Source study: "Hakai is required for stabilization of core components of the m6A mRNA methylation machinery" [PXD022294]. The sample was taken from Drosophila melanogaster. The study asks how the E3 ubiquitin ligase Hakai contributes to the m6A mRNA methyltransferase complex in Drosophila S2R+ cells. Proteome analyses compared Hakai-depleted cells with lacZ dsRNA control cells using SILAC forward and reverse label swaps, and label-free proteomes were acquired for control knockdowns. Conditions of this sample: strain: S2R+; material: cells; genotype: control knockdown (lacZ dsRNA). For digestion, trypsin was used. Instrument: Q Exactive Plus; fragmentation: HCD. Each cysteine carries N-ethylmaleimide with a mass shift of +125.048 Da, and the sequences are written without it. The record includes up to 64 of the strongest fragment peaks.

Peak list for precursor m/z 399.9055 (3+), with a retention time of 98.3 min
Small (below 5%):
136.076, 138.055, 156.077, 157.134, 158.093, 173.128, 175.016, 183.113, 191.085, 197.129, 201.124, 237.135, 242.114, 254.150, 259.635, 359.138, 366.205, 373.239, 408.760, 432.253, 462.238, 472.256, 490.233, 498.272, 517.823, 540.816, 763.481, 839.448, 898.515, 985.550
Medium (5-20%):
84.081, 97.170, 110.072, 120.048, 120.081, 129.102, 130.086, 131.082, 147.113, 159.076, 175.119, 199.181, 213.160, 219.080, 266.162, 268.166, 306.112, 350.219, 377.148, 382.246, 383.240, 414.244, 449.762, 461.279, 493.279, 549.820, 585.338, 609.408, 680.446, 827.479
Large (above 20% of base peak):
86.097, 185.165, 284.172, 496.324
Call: VLSAM(ox)AIIVHK
Conf.: very strong, 99%
Lower-ranked matches: n/a
Mods: oxidation on M5 | Theoretical neutral mass: 1196.6951 Da | Error: -0.4 ppm | Species: Drosophila melanogaster | Order taken from the database: none
Identified fragments: y_1 147.11 | y_2 284.17 | y_3 383.24 | y_4 496.32 | y_5 609.41 | y_6 680.45 | y_7 827.48 | y_7++ 414.24 | y_8 898.52 | y_8++ 449.76 | y_9 985.55 | y_9++ 493.28 | y_10++ 549.82 | b_2 213.16 | y_1-H2O 129.10 | y_1-NH3 130.09 | y_2-H2O 266.16 | y_7-CH4SO 763.48 | y_7-CH4SO++ 382.25 | y_9-CH4SO++ 461.28 | y_10-CH4SO++ 517.82 | y_10-H2O++ 540.82 | a_2 185.17 | internal SA-CO 131.08 | internal SA 159.08 | internal LS-CO 173.13 | internal LS-H2O 183.11 | internal AM(ox)-CO 191.09 | internal LS 201.12 | internal AM(ox) 219.08 | internal VH 237.14 | internal SAM(ox) 306.11 | internal IVH 350.22 | internal SAM(ox)A 377.15 | immonium K-NH3 84.08 | immonium L/I 86.10 | immonium H 110.07